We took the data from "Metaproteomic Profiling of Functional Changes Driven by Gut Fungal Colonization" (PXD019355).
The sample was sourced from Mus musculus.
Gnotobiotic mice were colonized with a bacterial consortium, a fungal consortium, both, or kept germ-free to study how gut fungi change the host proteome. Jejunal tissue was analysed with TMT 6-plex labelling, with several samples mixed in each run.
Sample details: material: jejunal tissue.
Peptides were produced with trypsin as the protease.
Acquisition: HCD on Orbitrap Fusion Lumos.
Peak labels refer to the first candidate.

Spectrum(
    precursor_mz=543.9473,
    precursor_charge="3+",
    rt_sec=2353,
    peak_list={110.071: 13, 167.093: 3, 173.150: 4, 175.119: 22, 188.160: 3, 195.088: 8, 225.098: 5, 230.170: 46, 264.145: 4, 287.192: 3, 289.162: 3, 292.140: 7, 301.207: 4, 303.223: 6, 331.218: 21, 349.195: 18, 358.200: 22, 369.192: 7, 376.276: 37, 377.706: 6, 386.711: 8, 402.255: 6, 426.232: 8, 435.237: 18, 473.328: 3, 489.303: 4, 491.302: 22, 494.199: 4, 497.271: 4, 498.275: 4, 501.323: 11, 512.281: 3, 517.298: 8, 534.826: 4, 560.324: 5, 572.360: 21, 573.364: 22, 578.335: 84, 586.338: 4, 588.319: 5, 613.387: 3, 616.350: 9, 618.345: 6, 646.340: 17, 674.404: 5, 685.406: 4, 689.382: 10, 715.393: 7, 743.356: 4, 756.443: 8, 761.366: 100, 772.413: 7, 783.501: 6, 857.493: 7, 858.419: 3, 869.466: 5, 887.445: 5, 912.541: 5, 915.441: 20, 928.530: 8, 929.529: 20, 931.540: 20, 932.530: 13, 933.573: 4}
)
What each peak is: y1 at 376.276, y2 at 491.302, y3 at 578.335, y4 at 715.393, y4^2+ at 358.200, y5 at 772.413, y5^2+ at 386.711, y6 at 869.466, y6^2+ at 435.237, b1 at 331.218, b2 at 517.298, b3 at 646.340, b4 at 761.366, b5 at 858.419, b6 at 915.441, y3-18 at 560.324, y4-18^2+ at 349.195, y5-18^2+ at 377.706, y6-18^2+ at 426.232, b4-18 at 743.356, a1 at 303.223, a2 at 489.303, a3 at 618.345, a6 at 887.445, int. GH-28 at 167.093, int. GH at 195.088, int. HS at 225.098, int. PGH at 292.140, int. PGHSD at 494.199, imm H at 110.071, whole tag at 230.170
ID: (+229.16)-TWEDPGHSDK(+229.16) (confident)
Theoretical neutral mass: 1628.8200 Da; Mass error: +0.0 ppm; Intensity explained: 67%; Source protein: Inorganic pyrophosphatase (Ppa1, Q9D819); Residues: 100-109; Order not shown by the fragments: none